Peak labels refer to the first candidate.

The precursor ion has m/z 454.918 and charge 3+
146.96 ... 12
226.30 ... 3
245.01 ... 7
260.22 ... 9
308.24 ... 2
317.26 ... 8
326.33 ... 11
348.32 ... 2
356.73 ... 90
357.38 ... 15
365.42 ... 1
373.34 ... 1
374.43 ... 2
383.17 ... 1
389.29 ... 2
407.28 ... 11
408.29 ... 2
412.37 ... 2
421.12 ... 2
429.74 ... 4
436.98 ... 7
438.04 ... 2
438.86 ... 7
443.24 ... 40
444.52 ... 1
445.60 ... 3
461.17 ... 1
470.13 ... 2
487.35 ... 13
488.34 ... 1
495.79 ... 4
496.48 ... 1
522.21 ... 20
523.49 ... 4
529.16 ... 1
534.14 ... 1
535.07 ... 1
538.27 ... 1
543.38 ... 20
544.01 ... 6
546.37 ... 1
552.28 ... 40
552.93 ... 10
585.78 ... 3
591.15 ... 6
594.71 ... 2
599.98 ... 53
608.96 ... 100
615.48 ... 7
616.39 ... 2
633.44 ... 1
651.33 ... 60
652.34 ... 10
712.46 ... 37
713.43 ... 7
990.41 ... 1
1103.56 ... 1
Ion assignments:
m/z 146.96: y1
m/z 260.22: y2
m/z 438.86: y8^2+
m/z 487.35: b4
m/z 543.38: b10-H2O^2+ or y10-NH3^2+
m/z 552.28: b10^2+ or y10^2+
m/z 599.98: b11-H2O^2+
m/z 608.96: b11^2+
Peptide matches: {"EMLIGSMLDLIK": "99%"}
Formula: C60H107N13O18S2 | Matched intensity: 38% | Bond coverage: 3 of 11 | Protein match: Maestro heat-like repeat-containing protein family member 2B (Mroh2b, Q7M6Y6) | Position in protein: 776-787 | Observed mass: 1361.732 Da | Order not fixed by the main ion series: E1-I4, G5-L10

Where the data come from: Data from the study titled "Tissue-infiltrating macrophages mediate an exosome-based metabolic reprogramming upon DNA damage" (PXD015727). Source organism: Mus musculus. Experimental condition: run type: fraction series; material: bone marrow-derived macrophage conditioned medium; medium: serum-free medium; time: 24 hours culture; extract: SDS-PAGE gel slices, in-gel trypsin digest. The sample was digested using trypsin. The instrument in this experiment was LTQ Orbitrap. Fragments were measured at unit resolution, so match them within 0.5 m/z.